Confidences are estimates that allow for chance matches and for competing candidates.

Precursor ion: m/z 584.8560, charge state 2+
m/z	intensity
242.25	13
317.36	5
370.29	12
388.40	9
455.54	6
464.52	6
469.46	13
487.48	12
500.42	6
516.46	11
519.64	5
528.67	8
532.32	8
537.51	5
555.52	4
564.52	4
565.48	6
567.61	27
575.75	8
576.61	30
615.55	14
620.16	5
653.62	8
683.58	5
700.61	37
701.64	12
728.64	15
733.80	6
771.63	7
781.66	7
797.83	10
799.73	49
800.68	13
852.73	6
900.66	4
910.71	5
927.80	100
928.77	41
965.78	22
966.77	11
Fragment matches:
317.36  y3 +LGK
388.40  y4 +A
516.46  y5 +Q
700.61  y7 +LA
799.73  y8 +V
927.80  y9 +Q
464.52  y9 2+
528.67  y10 2+ +Q
242.25  b2 +LQ
370.29  b3 +Q
469.46  b4 +V
653.62  b6 +LA
781.66  b7 +Q
852.73  b8 +A
965.78  b9 +L
683.58  y7-NH3
910.71  y9-NH3
564.52  b5-H2O
565.48  b5-NH3
701.64  y7 13C
800.68  y8 13C
928.77  y9 13C
966.77  b9 13C
Candidate: LQQVLAQALGK [very strong]
Modifications: none | Molecular formula: C52H93N15O15 | Monoisotopic mass: 1167.6976 Da | Share of listed intensity explained: 70% | Cleavages seen: 8 of 10 | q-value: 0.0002 | Order not shown by the fragments: L5-A6, G10-K11

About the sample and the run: Sample species: Selaginella moellendorffii. Sample details: run type: fraction series; material: green tissue; extract: native protein extract, size exclusion chromatography; fraction: SEC fraction 20. Proteins were digested with trypsin. The instrument used was Orbitrap Fusion Lumos. Fragment masses are of low resolution, good to about 0.5 m/z.